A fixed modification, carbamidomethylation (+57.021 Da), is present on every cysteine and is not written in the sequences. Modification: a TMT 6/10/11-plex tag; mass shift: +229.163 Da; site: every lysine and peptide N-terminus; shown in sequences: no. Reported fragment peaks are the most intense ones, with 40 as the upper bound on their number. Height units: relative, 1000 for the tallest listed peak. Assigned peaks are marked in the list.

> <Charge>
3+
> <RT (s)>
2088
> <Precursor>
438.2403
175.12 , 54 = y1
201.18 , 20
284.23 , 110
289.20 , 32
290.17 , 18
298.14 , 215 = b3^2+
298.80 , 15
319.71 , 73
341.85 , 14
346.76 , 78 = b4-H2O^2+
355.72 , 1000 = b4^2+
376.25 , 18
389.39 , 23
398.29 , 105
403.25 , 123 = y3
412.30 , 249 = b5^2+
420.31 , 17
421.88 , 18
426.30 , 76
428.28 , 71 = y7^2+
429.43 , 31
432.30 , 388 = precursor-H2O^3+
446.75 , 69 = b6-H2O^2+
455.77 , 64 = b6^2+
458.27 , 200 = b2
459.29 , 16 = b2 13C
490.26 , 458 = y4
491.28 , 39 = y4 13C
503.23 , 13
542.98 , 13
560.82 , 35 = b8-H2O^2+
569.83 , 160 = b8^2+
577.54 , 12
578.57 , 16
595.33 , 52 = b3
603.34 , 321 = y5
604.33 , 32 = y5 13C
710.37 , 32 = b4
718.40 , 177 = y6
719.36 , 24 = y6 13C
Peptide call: LDHDLSLDR, 0.99
Modified residues: only the fixed ones
Monoisotopic mass: 1311.6986 Da
Share of listed intensity explained: 86%
Bond coverage: 6 of 8
Observed mass: 1311.699 Da

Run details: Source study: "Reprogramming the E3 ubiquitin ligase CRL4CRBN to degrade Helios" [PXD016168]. Sample species: Homo sapiens. The sample: run type: fraction series; strain: Jurkat; material: cells; health: T-cell acute lymphoblastic leukemia cell line; time: 4 hours; tmt channels: vehicle (DMSO) x3, ALV1 1 µM, ALV2 1 µM; fraction: 3. Protease for the digest: trypsin. Data were collected with CID fragmentation on Orbitrap Fusion Lumos. Low-resolution MS/MS; allow 0.5 m/z on fragment masses.